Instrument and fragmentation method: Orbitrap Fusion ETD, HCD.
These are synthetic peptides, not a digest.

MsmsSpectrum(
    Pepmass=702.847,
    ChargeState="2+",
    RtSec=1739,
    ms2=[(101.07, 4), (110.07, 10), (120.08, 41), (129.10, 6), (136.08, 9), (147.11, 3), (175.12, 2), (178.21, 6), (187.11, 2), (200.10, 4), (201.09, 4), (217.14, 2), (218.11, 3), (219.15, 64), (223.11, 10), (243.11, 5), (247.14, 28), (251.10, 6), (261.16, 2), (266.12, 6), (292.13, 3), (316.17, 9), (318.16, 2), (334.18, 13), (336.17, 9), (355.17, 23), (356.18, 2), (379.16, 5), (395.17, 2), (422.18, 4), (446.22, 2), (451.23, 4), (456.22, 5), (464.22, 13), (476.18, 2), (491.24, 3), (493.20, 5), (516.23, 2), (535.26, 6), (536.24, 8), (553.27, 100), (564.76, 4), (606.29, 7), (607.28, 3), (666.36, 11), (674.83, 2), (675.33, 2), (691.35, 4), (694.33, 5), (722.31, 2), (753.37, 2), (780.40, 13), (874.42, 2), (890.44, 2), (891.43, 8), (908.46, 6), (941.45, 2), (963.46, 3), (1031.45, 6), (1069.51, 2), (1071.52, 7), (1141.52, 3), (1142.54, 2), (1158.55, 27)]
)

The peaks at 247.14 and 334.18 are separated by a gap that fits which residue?
The separation is 87.04, consistent with serine (S) at residue mass 87.03.

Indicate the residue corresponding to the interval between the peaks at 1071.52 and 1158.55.
A difference of 87.03 is observed; it matches serine (S), residue mass 87.03.

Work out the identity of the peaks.
m/z 101.07: Imm-Q
m/z 110.07: Imm-H
m/z 120.08: Imm-F
m/z 136.08: Imm-Y
m/z 187.11: int. VS
m/z 200.10: y2-H2O
m/z 201.09: y2-NH3
m/z 218.11: y2
m/z 219.15: a2
m/z 223.11: int. SY-CO
m/z 243.11: int. QN
m/z 247.14: b2
m/z 251.10: int. SY
m/z 266.12: int. HQ
m/z 292.13: int. YQ
m/z 316.17: b3-H2O
m/z 318.16: int. PTH-H2O
m/z 334.18: b3
m/z 336.17: int. PTH
m/z 355.17: y3
m/z 356.18: y3 iso1
m/z 379.16: int. SYQ
m/z 446.22: y8-NH3^2
m/z 456.22: y4
m/z 464.22: int. PTHQ
m/z 493.20: int. SYQN
m/z 535.26: y5-H2O
m/z 553.27: y5
m/z 607.28: b5-H2O
m/z 666.36: y6
m/z 694.33: precursor-NH3^2
m/z 722.31: b6-NH3
m/z 780.40: y7
m/z 890.44: y8-H2O
m/z 891.43: y8-NH3
m/z 908.46: y8
m/z 1071.52: y9
m/z 1141.52: y10-NH3
m/z 1142.54: y10-NH3 iso1
m/z 1158.55: y10

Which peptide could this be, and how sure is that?
FVSYQNIPTHQA - firm, 99%

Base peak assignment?
The peak at m/z 553.27 is the ion y5, which here means the last 5 residues (PTHQA), charge 1+.

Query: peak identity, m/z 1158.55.
m/z 1158.55 = y10; the last 10 residues (SYQNIPTHQA), charge 1+.